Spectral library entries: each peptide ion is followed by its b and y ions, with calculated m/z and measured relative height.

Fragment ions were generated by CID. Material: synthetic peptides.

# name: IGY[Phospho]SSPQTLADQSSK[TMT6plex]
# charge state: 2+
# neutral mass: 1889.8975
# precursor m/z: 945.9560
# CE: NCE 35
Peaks
[376.276] 180 [y(1)]
[414.142] 230 [b(3)]
[463.308] 140 [y(2)]
[489.277] 30 [y(7)(2+)]
[501.174] 20 [b(4)]
[539.801] 30 [y(8)(2+)]
[550.340] 210 [y(3)]
[588.207] 110 [b(5)]
[603.830] 30 [y(9)(2+)]
[652.356] 140 [y(10)(2+)]
[678.398] 300 [y(4)]
[685.259] 220 [b(6)]
[695.872] 40 [y(11)(2+)]
[793.425] 509 [y(5)]
[813.318] 130 [b(7)]
[860.903] 130 [y(13)(2+)]
[864.462] 929 [y(6)]
[889.414] 90 [y(14)(2+)]
[914.366] 999 [b(8)]
[977.547] 220 [y(7)]
[1027.450] 160 [b(9)]
[1078.594] 250 [y(8)]
[1098.487] 70 [b(10)]
[1206.653] 10 [y(9)]
[1213.514] 130 [b(11)]
[1303.706] 619 [y(10)]
[1341.572] 80 [b(12)]
[1390.738] 120 [y(11)]
[1428.604] 40 [b(13)]
[1477.770] 30 [y(12)]
[1515.636] 30 [b(14)]
//

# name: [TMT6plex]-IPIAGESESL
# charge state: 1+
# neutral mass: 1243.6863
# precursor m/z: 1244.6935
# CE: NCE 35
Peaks
[440.307] 40 [b(2)]
[553.391] 140 [b(3)]
[621.273] 30 [y(6)]
[624.428] 140 [b(4)]
[681.450] 50 [b(5)]
[692.310] 70 [y(7)]
[810.492] 280 [b(6)]
[897.524] 120 [b(7)]
[902.447] 999 [y(9)]
[1026.567] 420 [b(8)]
[1113.599] 330 [b(9)]
//

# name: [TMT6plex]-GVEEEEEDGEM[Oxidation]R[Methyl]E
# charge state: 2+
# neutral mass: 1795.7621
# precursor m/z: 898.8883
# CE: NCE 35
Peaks
[287.192] 60 [b(1)]
[318.177] 10 [y(2)]
[386.260] 50 [b(2)]
[465.213] 80 [y(3)]
[512.698] 20 [y(8)(2+)]
[515.303] 100 [b(3)]
[577.219] 20 [y(9)(2+)]
[594.255] 30 [y(4)]
[644.345] 180 [b(4)]
[651.277] 519 [y(5)]
[766.304] 160 [y(6)]
[773.388] 180 [b(5)]
[825.362] 250 [b(12)(2+)]
[902.430] 50 [b(6)]
[1024.389] 60 [y(8)]
[1031.473] 170 [b(7)]
[1146.500] 999 [b(8)]
[1153.431] 30 [y(9)]
[1203.521] 30 [b(9)]
[1282.474] 50 [y(10)]
[1332.564] 280 [b(10)]
[1411.517] 20 [y(11)]
[1479.599] 20 [b(11)]
[1510.585] 20 [y(12)]
//